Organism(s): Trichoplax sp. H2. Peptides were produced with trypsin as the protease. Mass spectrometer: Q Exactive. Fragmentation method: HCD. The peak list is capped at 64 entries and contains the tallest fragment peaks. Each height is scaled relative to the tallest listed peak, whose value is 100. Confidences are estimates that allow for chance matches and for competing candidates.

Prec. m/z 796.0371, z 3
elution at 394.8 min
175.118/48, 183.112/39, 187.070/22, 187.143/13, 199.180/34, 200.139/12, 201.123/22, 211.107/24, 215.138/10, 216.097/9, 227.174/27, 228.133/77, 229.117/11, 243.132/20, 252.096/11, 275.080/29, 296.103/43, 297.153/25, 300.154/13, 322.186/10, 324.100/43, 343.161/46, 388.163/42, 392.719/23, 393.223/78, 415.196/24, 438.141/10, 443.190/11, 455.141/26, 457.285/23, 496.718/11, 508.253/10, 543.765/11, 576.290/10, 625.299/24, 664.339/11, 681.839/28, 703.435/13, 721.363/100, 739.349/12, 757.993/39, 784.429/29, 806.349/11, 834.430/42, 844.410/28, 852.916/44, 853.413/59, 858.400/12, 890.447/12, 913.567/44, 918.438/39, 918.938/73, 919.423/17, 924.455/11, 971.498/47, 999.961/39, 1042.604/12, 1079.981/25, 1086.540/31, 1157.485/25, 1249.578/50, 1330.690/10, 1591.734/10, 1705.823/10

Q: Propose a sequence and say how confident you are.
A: INC[Carbamidomethyl]YMLNDIYDHLGGVDAFR
Confidence: almost certain, 99%

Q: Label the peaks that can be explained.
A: 175.118 y1 +R | 322.186 y2 +F | 393.223 y3 +A | 508.253 y4 +D | 664.339 y6 +GV | 721.363 y7 +G | 834.430 y8 +L | 971.498 y9 +H | 1086.540 y10 +D | 543.765 y10^2 | 1249.578 y11 +Y | 625.299 y11^2 | 681.839 y12^2 +I | 739.349 y13^2 +D | 1591.734 y14 +N | 852.916 y15^2 +L | 918.438 y16^2 +M | 999.961 y17^2 +Y | 1079.981 y18^2 +C[Carbamidomethyl] | 228.133 b2 +IN | 388.163 b3 +C[Carbamidomethyl] | 844.410 y15-NH3^2 | 211.107 b2-NH3 | 200.139 a2 | 187.070 int(DA) | 201.123 int(DI-CO) | 229.117 int(DI) | 275.080 int(NC[Carbamidomethyl]) | 296.103 int(C[Carbamidomethyl]Y-CO) | 324.100 int(C[Carbamidomethyl]Y) | 343.161 int(LND) | 438.141 int(NC[Carbamidomethyl]Y) | 455.141 int(C[Carbamidomethyl]YM) | 853.413 y15^2 13C | 918.938 y16^2 13C

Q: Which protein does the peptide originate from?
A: Amidohydrolase 3 domain-containing protein (TRIADDRAFT_62053, B3SCP8, Trichoplax adhaerens), residues 317 to 336.